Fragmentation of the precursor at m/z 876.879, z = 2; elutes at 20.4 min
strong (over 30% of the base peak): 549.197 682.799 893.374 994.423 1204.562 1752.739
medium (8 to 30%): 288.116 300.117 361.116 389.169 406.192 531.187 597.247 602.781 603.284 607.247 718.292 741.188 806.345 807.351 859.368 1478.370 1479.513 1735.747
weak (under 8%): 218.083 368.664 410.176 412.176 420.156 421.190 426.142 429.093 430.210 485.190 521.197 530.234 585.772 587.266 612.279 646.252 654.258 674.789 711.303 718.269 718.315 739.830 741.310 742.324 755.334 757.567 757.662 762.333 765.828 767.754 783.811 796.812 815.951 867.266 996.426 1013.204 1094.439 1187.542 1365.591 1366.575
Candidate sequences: {"TSEAC[+57.0215]PLTSAQGENC[+57.0215]K": "99%"}
Theoretical neutral mass: 1751.7454 Da | Cleavages seen: 9 of 15 | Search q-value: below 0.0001
Peaks accounted for:
- y11, 1204.562
- parent, 1752.739
- y9, 994.423
- y8, 893.374
- b5, 549.197
- y12²⁺, 682.799
- b5-H2O, 531.187
- y5, 607.247
- b3-H2O, 300.117
- y11²⁺ M+1, 603.284
- b4, 389.169
- y11²⁺, 602.781
- internal EAC[+57.0215], 361.116
- y6-NH3, 718.292
- y7, 806.345
- y11-NH3, 1187.542
- b7-H2O, 741.310
- b6, 646.252
- y13²⁺, 718.315
- y3, 421.190

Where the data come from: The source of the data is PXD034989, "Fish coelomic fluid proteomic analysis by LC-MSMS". The protease used was trypsin. Acquisition was done on timsTOF Pro.